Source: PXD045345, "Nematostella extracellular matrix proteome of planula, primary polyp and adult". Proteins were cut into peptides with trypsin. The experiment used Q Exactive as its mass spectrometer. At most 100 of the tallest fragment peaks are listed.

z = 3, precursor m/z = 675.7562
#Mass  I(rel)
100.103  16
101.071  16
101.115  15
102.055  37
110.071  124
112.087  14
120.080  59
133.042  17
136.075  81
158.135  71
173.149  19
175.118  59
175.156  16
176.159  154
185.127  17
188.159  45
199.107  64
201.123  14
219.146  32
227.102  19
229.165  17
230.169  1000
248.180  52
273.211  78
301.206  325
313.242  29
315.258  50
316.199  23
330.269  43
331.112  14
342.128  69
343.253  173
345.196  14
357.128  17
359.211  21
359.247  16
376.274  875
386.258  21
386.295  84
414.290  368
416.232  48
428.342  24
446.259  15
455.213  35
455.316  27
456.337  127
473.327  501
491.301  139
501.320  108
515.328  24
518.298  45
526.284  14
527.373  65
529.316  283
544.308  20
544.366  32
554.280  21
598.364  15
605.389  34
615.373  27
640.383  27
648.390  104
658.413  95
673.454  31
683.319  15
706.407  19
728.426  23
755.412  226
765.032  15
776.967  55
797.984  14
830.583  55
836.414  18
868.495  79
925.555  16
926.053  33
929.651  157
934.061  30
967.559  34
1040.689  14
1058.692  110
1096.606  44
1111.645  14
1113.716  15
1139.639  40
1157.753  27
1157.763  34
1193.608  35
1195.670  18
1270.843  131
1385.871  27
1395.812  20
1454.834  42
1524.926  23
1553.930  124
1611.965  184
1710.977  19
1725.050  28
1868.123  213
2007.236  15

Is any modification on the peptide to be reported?
Yes; a TMT 6/10/11-plex tag on the N-terminus, a TMT 6/10/11-plex tag on K10 and a TMT 6/10/11-plex tag on K12.

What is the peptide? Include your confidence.
(+229.16)-ALPEDLVEVK(+229.16)PK(+229.16), probability 99%

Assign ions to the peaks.
230.169 whole tag; 376.274 y1; 473.327 y2; 414.290 b2; 301.206 b1; 755.412 b5; 1611.965 y10; 929.651 y4; 1270.843 y7; 1058.692 y5; 386.295 a2; 868.495 b6; 273.211 a1; 342.128 PED internal; 199.107 PE-CO internal; 776.967 b10++; 830.583 y3; 1096.606 b8; 102.055 Imm-E; 455.213 LPED internal; 967.559 b7; 1157.763 y6; 1725.050 y11; 640.383 b4; 1385.871 y8; 455.316 y2-H2O; 554.280 PEDLV internal; 227.102 PE internal; 1195.670 b9; 359.247 y1-NH3; 683.319 PEDLVE internal; 1040.689 y5-H2O

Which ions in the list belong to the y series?
y1, y2, y3, y4, y5, y6, y7, y8, y10 and y11.

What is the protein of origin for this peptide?
Uncharacterized protein (NEMVEDRAFT_v1g167354, A7S7E1), residues 620 to 631; the same sequence is also encoded elsewhere (other genes: 1).

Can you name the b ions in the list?
b1, b2, b4, b5, b6, b7, b8, b9 and b10.